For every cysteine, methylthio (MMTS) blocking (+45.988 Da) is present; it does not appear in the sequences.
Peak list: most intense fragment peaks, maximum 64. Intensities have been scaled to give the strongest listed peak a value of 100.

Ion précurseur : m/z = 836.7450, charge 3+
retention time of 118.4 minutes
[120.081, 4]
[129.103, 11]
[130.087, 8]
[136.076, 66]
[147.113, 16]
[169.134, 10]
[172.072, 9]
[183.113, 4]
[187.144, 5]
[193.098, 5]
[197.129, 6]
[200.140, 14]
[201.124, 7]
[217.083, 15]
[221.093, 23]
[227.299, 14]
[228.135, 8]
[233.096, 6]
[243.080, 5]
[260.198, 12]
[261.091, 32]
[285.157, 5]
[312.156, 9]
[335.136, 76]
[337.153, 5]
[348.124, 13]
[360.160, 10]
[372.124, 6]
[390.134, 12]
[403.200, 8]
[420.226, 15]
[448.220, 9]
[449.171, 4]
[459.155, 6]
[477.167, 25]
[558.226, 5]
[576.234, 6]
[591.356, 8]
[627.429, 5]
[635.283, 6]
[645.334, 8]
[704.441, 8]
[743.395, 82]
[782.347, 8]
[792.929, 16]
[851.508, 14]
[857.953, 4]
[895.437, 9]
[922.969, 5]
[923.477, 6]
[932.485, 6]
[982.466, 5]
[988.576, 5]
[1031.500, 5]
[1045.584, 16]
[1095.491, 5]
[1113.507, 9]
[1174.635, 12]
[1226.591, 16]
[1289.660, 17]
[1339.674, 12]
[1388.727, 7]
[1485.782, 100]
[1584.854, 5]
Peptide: YGNLSEMEVPVDEGHFLSMLLK (confidence 0.99)
Elemental formula: C112H174N26O35S2
Bonds covered: 17 of 21
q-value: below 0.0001
Protein: S-adenosyl-L-methionine-dependent methyltransferases superfamily protein (At1g24735, F4IAT5)
Location: 50-71
Taxon: Arabidopsis thaliana
Order not fixed by the main ion series: Y1-G2, S5-E6, M7-E8, S18-M19
Ions assigned: 1485.782 -> y13; 743.395 -> y13^2+; 335.136 -> b3; 136.076 -> Imm-Y; 261.091 -> internal EM; 477.167 -> internal SEME; 221.093 -> b2; 1289.660 -> y11; 1045.584 -> y9; 792.929 -> y14^2+; 147.113 -> y1; 217.083 -> internal SE; 420.226 -> a4; 200.140 -> internal NL-CO; 851.508 -> y7; 348.124 -> internal SEM; 390.134 -> internal EME; 1174.635 -> y10; 260.198 -> y2; 129.103 -> y1-H2O; 169.134 -> internal VP-CO; 360.160 -> internal MEV; 312.156 -> internal PVD; 172.072 -> internal GN; 448.220 -> b4; 130.087 -> y1-NH3; 704.441 -> y6; 591.356 -> y5; 228.135 -> internal NL; 645.334 -> y11^2+; 201.124 -> internal LS; 1388.727 -> y12; 923.477 -> y16^2+ 13C; 233.096 -> internal EM-CO; 635.283 -> internal PVDEGH; 372.124 -> internal EME-H2O; 197.129 -> internal VP; 1584.854 -> y14; 988.576 -> y8; 187.144 -> y3^2+; 193.098 -> a2; 285.157 -> internal GNL; 243.080 -> internal EM-H2O; 922.969 -> y16^2+; 120.081 -> Imm-F; 183.113 -> internal LS-H2O

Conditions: Biological source: Arabidopsis thaliana. Experimental condition: strain: Col-0; material: seedlings, 7-day-old; extract: streptavidin pull-down of biotinylated proteins, on-bead trypsin digest. Protease for the digest: trypsin. Data were collected with HCD fragmentation on Orbitrap Exploris 480.